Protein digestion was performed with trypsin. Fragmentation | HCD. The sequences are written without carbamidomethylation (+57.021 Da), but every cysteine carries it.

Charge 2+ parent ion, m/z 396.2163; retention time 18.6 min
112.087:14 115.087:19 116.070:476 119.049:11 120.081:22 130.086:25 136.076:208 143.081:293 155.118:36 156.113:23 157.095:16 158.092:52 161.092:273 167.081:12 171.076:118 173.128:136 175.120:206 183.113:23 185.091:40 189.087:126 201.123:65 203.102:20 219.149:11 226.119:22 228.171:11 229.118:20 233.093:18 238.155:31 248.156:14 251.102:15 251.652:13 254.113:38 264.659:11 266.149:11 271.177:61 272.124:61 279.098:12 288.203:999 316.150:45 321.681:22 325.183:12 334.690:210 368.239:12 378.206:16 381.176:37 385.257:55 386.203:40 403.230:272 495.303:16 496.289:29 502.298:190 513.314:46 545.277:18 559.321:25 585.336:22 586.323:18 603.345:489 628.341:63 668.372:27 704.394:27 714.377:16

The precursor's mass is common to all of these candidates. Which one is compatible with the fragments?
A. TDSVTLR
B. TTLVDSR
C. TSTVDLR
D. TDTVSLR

Result: C, TSTVDLR. For the b and y ions, the match counts are 2 for A, 2 for B, 7 for C and 2 for D.

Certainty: firm, 98%
Peak assignments:
* 288.20 = y2
* 603.35 = y5
* 161.09 = a2
* 403.23 = y3
* 175.12 = y1
* 502.30 = y4
* 173.13 = int TV-CO
* 189.09 = b2
* 171.08 = b2-H2O
* 201.12 = int TV
* 272.12 = b3-H2O
* 271.18 = y2-NH3
* 158.09 = y1-NH3
* 316.15 = int TVD
* 386.20 = y3-NH3
* 183.11 = int TV-H2O
* 585.34 = y5-H2O
* 229.12 = int DL
* 586.32 = y5-NH3
* 112.09 = imm. R-NH3
* 251.65 = y4++